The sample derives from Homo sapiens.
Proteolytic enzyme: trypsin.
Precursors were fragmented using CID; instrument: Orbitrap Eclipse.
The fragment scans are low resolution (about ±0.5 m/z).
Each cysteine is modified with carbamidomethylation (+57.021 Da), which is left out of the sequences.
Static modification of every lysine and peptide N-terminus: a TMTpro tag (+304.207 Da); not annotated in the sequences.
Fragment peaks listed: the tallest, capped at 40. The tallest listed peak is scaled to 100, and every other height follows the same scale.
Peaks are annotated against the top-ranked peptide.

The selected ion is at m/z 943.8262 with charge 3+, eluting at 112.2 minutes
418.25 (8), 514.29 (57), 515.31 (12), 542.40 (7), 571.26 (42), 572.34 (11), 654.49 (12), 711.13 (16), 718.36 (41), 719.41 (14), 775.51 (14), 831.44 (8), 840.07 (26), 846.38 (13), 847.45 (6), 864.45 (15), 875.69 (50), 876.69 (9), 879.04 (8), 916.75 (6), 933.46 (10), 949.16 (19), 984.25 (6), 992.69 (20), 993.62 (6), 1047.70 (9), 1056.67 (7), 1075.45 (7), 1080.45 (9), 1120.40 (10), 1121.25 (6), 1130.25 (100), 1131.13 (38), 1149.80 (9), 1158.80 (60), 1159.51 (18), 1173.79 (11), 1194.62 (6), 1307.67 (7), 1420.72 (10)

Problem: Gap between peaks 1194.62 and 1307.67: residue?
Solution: It works out to 113.05, which fits leucine or isoleucine (L/I) (residue mass 113.08).

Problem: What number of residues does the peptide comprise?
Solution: 22 residues.

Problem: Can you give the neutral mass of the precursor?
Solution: That works out to 2828.457 Da: (m/z − 1.00728) × 3.

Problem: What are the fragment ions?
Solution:
  514.29 y_4
  571.26 y_5 +G
  718.36 y_6 +F
  846.38 y_7 +Q
  933.46 y_8 +S
  1080.45 y_9 +F
  418.25 b_1 +L
  864.45 b_5
  1194.62 b_8 +SNE
  1307.67 b_9 +L
  654.49 b_9++
  1420.72 b_10 +L
  775.51 b_11++ +E
  840.07 b_12++ +E
  875.69 b_13++ +A
  949.16 b_14++ +F
  992.69 b_15++ +S
  1056.67 b_16++ +Q
  1130.25 b_17++ +F
  1158.80 b_18++ +G
  1047.70 b_16-H2O++
  1149.80 b_18-H2O++
  831.44 b_12-H2O++ or b_12-NH3++
  515.31 y_4 isotope
  572.34 y_5 isotope
  719.41 y_6 isotope
  847.45 y_7 isotope

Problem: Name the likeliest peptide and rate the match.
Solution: LSPYVSNELLEEAFSQFGPIER
Reliability: 0.99

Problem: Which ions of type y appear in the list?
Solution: y4, y5, y6, y7, y8 and y9.

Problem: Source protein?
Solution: Splicing factor, proline- and glutamine-rich (SFPQ, P23246), residues 378 to 399.

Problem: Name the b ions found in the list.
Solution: b1, b5, b8, b9, b10, b11, b12, b13, b14, b15, b16, b17 and b18.